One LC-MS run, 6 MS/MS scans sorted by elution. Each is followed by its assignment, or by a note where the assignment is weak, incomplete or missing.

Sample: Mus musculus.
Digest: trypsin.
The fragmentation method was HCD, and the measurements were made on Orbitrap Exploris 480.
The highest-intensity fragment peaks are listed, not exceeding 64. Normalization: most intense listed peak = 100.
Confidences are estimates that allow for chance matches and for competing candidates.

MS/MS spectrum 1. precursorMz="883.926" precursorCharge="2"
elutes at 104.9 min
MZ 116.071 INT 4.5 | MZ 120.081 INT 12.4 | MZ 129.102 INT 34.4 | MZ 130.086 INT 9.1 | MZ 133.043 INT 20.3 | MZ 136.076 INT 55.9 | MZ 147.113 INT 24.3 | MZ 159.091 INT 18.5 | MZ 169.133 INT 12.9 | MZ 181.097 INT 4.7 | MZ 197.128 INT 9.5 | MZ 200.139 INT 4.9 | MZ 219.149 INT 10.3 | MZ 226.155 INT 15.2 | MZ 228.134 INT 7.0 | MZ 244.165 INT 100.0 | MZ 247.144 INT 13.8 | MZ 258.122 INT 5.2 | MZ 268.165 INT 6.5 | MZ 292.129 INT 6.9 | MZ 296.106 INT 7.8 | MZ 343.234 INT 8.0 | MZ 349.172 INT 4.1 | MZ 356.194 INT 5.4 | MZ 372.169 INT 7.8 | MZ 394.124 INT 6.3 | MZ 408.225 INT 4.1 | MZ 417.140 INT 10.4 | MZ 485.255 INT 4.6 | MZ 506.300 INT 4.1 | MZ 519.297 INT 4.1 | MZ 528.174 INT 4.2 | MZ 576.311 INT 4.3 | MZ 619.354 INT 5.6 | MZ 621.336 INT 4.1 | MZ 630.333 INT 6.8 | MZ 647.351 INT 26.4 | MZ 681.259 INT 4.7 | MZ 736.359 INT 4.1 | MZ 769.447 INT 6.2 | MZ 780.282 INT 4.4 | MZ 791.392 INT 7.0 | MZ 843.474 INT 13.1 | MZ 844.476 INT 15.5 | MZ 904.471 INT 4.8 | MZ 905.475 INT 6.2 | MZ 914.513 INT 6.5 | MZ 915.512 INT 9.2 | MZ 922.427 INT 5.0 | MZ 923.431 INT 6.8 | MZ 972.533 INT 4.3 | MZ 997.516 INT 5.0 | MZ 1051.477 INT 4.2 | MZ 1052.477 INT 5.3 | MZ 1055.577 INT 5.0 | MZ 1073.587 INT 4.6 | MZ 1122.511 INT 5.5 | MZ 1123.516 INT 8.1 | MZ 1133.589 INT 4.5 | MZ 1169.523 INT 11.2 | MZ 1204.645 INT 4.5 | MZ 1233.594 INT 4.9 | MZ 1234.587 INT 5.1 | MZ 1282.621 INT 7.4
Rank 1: AWNLIC[Carbamidomethyl]DVSREEFK, probability 90%
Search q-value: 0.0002; Measured neutral mass: 1765.837 Da
Fragment annotation: y(1) 147.113; y(9) 1169.523; y(10) 1282.621; b(2) 258.122; b(3) 372.169; b(4) 485.255; y(1)-H2O 129.102; y(1)-NH3 130.086; Imm-F 120.081; Imm-C(cam) 133.043; Imm-W 159.091

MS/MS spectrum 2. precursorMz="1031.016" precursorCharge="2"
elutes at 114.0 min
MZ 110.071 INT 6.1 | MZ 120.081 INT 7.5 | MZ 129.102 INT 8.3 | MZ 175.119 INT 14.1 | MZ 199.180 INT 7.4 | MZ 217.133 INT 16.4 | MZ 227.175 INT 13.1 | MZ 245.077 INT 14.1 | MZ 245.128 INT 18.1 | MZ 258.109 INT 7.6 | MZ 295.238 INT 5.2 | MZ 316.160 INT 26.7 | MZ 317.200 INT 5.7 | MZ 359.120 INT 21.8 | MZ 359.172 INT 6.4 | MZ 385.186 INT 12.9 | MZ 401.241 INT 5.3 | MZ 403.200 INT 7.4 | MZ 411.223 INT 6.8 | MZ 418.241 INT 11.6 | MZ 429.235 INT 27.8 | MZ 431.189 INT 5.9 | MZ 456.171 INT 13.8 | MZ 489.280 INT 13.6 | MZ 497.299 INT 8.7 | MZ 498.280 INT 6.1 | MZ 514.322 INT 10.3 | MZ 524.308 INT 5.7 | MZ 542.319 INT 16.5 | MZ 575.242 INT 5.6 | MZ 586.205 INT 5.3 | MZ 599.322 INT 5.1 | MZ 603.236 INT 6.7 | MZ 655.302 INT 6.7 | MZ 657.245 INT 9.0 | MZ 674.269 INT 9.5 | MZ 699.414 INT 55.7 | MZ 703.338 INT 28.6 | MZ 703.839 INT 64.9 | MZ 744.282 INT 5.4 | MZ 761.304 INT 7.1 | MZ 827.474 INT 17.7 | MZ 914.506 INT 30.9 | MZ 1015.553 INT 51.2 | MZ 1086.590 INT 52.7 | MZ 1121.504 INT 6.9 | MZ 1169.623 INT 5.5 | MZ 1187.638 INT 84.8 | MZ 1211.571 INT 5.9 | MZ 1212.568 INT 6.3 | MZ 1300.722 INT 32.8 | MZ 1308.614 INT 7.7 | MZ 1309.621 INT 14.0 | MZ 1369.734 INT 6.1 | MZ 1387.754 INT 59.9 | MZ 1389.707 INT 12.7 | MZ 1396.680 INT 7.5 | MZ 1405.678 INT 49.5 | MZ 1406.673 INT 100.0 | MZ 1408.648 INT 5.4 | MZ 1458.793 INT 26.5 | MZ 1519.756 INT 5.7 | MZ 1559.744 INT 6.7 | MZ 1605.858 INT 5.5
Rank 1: DENPFASLTATSQPIATAAR, probability 99%
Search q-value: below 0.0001; Measured neutral mass: 2060.017 Da
Fragment annotation: y(1) 175.119; y(4) 418.241; y(5) 489.280; y(7) 699.414; y(8) 827.474; y(9) 914.506; y(10) 1015.553; y(11) 1086.590; y(12) 1187.638; y(13) 1300.722; y(14) 1387.754; y(15) 1458.793; y(16) 1605.858; b(2) 245.077; b(3) 359.120; b(4) 456.171; b(5) 603.236; b(7) 761.304; y(12)-H2O 1169.623; y(14)-H2O 1369.734; b(6)-NH3 657.245; b(7)-NH3 744.282; a(5) 575.242; int. PF-CO 217.133; int. PF 245.128; int. NPF 359.172; int. PFAS 403.200; Imm-F 120.081

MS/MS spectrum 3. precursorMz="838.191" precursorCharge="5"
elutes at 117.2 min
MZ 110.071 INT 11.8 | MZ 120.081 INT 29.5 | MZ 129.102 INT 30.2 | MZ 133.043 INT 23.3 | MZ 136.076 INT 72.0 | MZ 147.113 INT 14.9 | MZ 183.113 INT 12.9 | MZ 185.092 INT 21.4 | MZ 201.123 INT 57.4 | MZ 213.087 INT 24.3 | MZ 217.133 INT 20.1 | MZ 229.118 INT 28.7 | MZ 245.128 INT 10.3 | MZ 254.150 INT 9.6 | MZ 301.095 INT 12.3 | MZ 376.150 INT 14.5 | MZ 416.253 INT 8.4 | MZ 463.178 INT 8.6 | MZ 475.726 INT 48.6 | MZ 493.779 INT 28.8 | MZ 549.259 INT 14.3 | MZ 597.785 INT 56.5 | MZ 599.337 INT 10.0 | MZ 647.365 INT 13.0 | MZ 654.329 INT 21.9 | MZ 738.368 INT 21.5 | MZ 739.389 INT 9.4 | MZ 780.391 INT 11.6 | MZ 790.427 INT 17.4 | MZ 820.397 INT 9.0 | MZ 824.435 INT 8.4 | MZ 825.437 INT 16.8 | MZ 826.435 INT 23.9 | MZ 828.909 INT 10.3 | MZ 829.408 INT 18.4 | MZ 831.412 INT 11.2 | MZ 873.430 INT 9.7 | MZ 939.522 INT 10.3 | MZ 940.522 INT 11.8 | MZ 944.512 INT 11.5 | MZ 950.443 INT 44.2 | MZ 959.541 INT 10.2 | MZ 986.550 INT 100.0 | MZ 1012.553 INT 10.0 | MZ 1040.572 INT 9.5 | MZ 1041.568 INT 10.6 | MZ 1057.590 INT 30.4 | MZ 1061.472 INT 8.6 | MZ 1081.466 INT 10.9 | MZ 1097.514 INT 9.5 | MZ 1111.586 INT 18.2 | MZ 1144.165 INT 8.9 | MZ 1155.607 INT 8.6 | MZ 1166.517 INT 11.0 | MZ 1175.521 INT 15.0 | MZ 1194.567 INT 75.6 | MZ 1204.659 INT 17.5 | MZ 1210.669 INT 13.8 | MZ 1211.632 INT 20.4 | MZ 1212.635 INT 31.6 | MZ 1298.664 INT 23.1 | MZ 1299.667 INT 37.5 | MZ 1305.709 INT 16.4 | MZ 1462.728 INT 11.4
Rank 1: EVAYC[Carbamidomethyl]STYTHC[Carbamidomethyl]EIHPSMILGVC[Carbamidomethyl]ASIIPFPDHNQSPR, probability 60%
Measured neutral mass: 4185.919 Da
Fragment annotation: y(6) 738.368; y(8) 950.443; y(8)²⁺ 475.726; y(9) 1097.514; y(9)²⁺ 549.259; y(10) 1194.567; y(10)²⁺ 597.785; y(11)²⁺ 654.329; y(21)³⁺ 780.391; b(2) 229.118; b(20)²⁺ 1175.521; b(18)-H2O²⁺ 1081.466; b(20)-H2O²⁺ 1166.517; a(2) 201.123; Imm-H 110.071; Imm-F 120.081; Imm-C(cam) 133.043; Imm-Y 136.076
Likely also present: VETGVLKPGMVVTFAPVNVTTEVK, 3+, precursor 839.13. Ions: y(1) 147.113; b(6) 599.337; y(7) 790.427; y(9) 986.550; b(10) 1012.553; y(10) 1057.590; y(11) 1204.659; y(12) 1305.709

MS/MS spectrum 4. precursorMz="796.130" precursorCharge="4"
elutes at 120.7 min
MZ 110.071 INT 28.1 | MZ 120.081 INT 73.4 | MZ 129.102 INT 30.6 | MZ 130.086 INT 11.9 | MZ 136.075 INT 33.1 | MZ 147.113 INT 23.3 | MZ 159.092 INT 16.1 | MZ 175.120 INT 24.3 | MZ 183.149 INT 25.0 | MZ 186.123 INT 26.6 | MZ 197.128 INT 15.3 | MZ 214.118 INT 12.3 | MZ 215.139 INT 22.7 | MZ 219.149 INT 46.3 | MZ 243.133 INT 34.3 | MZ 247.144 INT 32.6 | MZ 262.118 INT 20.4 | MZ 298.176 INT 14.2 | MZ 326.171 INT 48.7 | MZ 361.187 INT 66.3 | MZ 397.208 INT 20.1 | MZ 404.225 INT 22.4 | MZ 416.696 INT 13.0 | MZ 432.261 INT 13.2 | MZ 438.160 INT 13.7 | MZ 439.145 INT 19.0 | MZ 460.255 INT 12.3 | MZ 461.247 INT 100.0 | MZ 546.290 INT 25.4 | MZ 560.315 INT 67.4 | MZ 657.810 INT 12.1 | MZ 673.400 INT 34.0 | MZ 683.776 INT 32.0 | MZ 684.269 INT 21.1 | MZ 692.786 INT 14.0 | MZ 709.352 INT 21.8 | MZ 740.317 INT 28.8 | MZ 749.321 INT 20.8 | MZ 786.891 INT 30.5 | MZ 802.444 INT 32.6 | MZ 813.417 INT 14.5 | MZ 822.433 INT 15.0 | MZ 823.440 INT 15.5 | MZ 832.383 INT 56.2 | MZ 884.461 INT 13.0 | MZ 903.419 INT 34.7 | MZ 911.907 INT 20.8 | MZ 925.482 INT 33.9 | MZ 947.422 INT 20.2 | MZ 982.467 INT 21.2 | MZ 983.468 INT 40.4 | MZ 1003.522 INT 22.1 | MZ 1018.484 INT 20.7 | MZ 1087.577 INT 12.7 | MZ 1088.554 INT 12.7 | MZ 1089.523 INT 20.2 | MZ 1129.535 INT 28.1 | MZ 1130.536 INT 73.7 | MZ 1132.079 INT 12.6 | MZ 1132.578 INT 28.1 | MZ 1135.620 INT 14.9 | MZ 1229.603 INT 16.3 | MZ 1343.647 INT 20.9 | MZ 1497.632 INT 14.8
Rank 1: ENEEHHYINMSLPIDAVVSVAPEESWGK as its M+1 isotope, probability 90%
Measured neutral mass: 3180.491 Da (M+1 peak)
Fragment annotation: y(1) 147.113; y(7) 832.383; y(7)²⁺ 416.696; y(8) 903.419; y(10) 1089.523; b(11)²⁺ 692.786; b(12) 1497.632; b(12)²⁺ 749.321; b(15)²⁺ 911.907; b(16)²⁺ 947.422; y(1)-H2O 129.102; y(1)-NH3 130.086; y(2)-H2O 186.123; b(11)-H2O²⁺ 683.776; b(11)-NH3²⁺ 684.269; b(12)-H2O²⁺ 740.317; b(20)-H2O²⁺ 1130.536; int. SLP 298.176; int. PID 326.171; int. PIDA 397.208; Imm-H 110.071; Imm-Y 136.075; Imm-W 159.092
Likely also present: VFNVFC[Carbamidomethyl]LYGNVEK, 2+, precursor 794.89. Ions: b(2) 247.144; b(3) 361.187; b(4) 460.255; y(5) 546.290; y(6) 709.352; y(7) 822.433; y(8) 982.467; y(9) 1129.535

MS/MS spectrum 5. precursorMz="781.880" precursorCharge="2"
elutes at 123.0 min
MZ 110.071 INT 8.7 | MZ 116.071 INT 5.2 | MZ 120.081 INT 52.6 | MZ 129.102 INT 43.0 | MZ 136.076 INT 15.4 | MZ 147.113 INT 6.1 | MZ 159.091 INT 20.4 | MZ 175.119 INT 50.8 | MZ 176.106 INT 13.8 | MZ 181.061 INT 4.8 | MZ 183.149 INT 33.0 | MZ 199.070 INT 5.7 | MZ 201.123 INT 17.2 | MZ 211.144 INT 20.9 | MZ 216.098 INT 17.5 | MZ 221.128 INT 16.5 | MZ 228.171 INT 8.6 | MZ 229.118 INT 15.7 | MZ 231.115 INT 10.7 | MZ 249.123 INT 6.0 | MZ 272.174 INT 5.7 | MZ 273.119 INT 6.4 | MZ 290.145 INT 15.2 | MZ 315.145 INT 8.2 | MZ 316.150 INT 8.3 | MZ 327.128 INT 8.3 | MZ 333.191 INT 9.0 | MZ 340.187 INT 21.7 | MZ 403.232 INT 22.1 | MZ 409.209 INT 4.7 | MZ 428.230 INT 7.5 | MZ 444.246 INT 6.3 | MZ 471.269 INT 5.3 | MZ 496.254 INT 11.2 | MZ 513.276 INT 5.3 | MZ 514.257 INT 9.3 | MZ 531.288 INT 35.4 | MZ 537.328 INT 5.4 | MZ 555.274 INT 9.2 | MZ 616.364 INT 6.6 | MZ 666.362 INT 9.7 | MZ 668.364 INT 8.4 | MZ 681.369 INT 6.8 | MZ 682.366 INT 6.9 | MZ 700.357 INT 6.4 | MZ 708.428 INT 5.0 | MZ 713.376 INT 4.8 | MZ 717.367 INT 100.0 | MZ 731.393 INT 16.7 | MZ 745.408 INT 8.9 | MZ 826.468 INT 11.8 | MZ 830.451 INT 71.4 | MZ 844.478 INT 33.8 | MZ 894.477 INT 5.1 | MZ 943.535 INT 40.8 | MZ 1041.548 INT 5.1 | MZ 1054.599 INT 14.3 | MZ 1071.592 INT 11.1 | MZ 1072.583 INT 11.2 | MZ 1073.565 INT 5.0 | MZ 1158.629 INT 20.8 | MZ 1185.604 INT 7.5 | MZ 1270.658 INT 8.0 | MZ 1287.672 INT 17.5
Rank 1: FTEGSFLDGLYWK, probability 99%
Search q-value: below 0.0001; Measured neutral mass: 1561.745 Da
Fragment annotation: y(1) 147.113; y(2) 333.191; y(3) 496.254; y(5) 666.362; y(7) 894.477; y(8) 1041.548; y(10) 1185.604; b(2) 249.123; y(1)-H2O 129.102; b(2)-H2O 231.115; a(2) 221.128; Imm-F 120.081; Imm-Y 136.076; Imm-W 159.091
Likely also present: VKTSTVDLPIESQLLWQLDR, 3+, precursor 781.10. Ions: y(1) 175.119; b(2) 228.171; y(2) 290.145; y(3) 403.232; y(4) 531.288; b(6) 616.364; y(5) 717.367; b(7) 731.393; y(6) 830.451; b(8) 844.478; y(7) 943.535; y(8) 1071.592; y(9) 1158.629; y(10) 1287.672

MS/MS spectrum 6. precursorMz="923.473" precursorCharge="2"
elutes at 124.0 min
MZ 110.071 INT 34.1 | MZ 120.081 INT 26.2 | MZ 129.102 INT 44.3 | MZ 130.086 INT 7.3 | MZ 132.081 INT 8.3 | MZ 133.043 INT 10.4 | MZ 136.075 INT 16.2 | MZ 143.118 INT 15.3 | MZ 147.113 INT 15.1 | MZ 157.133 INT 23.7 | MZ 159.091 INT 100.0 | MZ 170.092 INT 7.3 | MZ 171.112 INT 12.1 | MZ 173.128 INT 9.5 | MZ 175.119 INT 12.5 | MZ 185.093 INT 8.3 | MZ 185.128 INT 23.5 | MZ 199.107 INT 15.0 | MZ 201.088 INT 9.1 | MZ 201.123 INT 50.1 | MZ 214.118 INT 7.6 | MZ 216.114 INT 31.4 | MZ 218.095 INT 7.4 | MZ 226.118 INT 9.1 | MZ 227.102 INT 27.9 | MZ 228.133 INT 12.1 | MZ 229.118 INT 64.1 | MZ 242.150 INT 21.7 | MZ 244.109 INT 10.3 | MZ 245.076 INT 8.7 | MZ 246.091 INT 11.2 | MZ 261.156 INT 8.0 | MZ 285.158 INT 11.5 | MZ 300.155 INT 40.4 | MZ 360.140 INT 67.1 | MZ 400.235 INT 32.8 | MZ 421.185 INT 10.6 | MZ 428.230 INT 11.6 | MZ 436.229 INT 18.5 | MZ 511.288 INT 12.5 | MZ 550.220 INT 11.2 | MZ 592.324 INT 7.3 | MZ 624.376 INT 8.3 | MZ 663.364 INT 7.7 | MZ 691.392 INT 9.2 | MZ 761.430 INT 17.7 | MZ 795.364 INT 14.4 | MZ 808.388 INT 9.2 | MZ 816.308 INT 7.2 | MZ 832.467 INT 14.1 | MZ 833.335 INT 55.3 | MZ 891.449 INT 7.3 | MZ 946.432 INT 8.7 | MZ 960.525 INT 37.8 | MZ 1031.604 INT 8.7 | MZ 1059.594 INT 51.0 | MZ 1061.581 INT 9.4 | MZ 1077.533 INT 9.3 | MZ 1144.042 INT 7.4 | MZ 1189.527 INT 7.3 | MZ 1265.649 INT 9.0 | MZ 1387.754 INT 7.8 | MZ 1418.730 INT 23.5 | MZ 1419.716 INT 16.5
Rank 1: ALGWPSLAAAIHAQVPED, probability 90%
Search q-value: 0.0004; Measured neutral mass: 1844.931 Da
Fragment annotation: y(3) 360.140; y(7) 795.364; y(14) 1418.730; b(2) 185.128; b(3) 242.150; b(4) 428.230; b(14) 1387.754; y(2)-H2O 245.076; a(2) 157.133; a(4) 400.235; int. AAA 214.118; int. HAQV 436.229; int. PSLAAA 511.288; Imm-H 110.071; Imm-W 159.091